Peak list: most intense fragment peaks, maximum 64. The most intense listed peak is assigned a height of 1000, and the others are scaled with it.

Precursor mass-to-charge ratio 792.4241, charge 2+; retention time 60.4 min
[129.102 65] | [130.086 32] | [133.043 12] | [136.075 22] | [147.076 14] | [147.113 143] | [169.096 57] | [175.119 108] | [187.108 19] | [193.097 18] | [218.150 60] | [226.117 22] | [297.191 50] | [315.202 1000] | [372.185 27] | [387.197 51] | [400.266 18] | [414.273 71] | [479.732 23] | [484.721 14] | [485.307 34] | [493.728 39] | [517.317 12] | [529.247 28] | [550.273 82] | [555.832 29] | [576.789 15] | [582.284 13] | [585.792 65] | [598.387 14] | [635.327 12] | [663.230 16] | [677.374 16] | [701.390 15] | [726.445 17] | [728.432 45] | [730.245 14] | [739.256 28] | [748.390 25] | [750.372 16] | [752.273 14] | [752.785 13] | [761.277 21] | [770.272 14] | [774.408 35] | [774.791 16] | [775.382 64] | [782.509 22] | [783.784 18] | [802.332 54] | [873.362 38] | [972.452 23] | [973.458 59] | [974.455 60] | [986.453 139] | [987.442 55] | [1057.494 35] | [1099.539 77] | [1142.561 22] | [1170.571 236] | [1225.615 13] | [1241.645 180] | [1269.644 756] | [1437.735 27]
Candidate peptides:
* TEQDRGDALIAVPAK, 0.99
Modified residues: none | Chemical formula: C67H114N20O24 | Mass error: +1.4 ppm | Backbone bonds with an ion: 10 of 14 | Precursor neutral mass: 1582.834 Da
Interpreted peaks: 129.10 = y1-H2O | 130.09 = y1-NH3 | 147.11 = y1 | 169.10 = PA internal | 218.15 = y2 | 297.19 = y3-H2O | 315.20 = y3 | 414.27 = y4 | 484.72 = b9-H2O^2 | 485.31 = y5 | 493.73 = b9^2 | 550.27 = b10^2 | 555.83 = y11^2 | 576.79 = b11-H2O^2 | 585.79 = b11^2 | 598.39 = y6 | 635.33 = b12^2 | 677.37 = y13^2 | 782.51 = y8 | 802.33 = b7 | 873.36 = b8 | 986.45 = b9 | 1099.54 = b10 | 1170.57 = b11 | 1241.65 = a12 | 1269.64 = b12 | 1437.74 = b14

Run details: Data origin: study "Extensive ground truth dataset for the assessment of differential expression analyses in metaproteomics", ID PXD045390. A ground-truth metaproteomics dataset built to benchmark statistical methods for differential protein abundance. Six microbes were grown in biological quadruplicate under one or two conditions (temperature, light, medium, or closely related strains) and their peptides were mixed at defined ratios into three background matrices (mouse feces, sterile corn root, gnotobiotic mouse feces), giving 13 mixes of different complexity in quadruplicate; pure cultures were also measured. The proteins had been digested by trypsin. Fragmentation by HCD; spectra measured on Orbitrap Exploris 480.